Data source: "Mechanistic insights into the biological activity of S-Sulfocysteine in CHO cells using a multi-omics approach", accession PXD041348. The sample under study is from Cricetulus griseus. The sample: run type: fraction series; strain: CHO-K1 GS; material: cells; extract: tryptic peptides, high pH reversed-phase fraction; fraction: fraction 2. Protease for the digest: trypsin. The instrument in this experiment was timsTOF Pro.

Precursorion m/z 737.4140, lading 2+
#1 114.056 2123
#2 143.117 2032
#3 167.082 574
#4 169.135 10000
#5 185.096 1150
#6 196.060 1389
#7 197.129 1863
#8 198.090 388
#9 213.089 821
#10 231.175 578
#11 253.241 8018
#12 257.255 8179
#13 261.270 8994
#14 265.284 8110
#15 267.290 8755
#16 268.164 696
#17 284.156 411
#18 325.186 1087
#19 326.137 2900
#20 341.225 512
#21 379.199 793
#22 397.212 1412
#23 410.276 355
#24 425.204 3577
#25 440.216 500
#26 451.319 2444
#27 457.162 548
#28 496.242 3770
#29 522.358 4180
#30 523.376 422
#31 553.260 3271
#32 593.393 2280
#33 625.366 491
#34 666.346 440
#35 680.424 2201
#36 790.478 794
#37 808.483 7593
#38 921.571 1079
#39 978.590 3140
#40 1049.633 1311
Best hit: [Acetyl]-ADPVAGIAGSAAK[TMTpro] - near certain, 99%
Modifications: acetylation on the N-terminus and a TMTpro tag on K13 | Chemical formula: C58[13C]7H109N15[15N]2O21 | Theoretical neutral mass: 1472.8159 Da | Precursor mass error: -1.7 ppm | Explained intensity: 39% | Bonds covered: 10 of 12 | Precursor neutral mass: 1472.813 Da | Order not shown by the fragments: D2-P3, A8-G9
Interpreted peaks: 451.319 y1, 522.358 y2, 593.393 y3, 680.424 y4, 808.483 y6, 921.571 y7, 978.590 y8, 1049.633 y9, 114.056 b1, 326.137 b3, 425.204 b4, 496.242 b5, 553.260 b6, 666.346 b7, 790.478 y6-18, 268.164 internal PVA, 325.186 internal PVAG